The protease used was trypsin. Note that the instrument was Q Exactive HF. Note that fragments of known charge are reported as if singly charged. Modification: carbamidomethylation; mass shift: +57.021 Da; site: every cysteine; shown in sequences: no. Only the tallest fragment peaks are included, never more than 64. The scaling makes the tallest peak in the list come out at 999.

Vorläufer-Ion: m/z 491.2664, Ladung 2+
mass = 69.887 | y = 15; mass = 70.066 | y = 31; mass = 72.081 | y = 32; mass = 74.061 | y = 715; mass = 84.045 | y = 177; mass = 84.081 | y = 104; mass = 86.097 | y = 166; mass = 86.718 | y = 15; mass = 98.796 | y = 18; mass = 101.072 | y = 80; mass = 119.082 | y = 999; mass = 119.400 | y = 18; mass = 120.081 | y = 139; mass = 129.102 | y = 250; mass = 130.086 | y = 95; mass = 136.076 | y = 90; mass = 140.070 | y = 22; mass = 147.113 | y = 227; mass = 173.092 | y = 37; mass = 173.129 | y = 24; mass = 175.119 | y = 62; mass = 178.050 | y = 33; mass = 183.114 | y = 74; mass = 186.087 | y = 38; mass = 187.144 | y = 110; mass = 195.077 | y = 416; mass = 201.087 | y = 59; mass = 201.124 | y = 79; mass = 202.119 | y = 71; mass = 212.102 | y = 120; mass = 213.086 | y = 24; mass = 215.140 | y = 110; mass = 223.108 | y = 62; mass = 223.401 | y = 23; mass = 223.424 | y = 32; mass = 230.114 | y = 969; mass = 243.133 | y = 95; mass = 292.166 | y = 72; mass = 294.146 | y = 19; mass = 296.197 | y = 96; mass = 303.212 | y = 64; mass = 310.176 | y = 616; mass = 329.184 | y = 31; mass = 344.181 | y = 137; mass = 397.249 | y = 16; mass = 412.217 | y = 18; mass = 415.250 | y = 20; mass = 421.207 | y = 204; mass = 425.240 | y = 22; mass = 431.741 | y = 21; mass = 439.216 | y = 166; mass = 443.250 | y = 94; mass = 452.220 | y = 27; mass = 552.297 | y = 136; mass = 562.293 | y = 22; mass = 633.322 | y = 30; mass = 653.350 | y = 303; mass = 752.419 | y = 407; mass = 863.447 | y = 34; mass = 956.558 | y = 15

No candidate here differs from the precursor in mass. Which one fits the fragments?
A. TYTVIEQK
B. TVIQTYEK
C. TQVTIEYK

C; TQVTIEYK. The matched b and y ions number 1 for A, 3 for B and 8 for C.

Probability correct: 0.99
Identified fragments: immonium V = 72.08, a1 = 74.06, immonium E-H2O = 84.05, immonium K-NH3 = 84.08, immonium L/I = 86.10, immonium Q = 101.07, y1-H2O = 129.10, y1-NH3 = 130.09, immonium Y = 136.08, y1 = 147.11, int(VT-CO) = 173.13, int(VT-H2O) = 183.11, int(TI-CO) = 187.14, int(VT) = 201.12, a2 = 202.12, b2-H2O = 212.10, b2-NH3 = 213.09, int(TI) = 215.14, b2 = 230.11, int(IE) = 243.13, y2-H2O = 292.17, y2 = 310.18, b3 = 329.18, int(TIE) = 344.18, b4-H2O = 412.22, y3-H2O = 421.21, y7-H2O 2+ = 431.74, y3 = 439.22, int(VTIE) = 443.25, y4 = 552.30, y5 = 653.35, y6 = 752.42, y7-NH3 = 863.45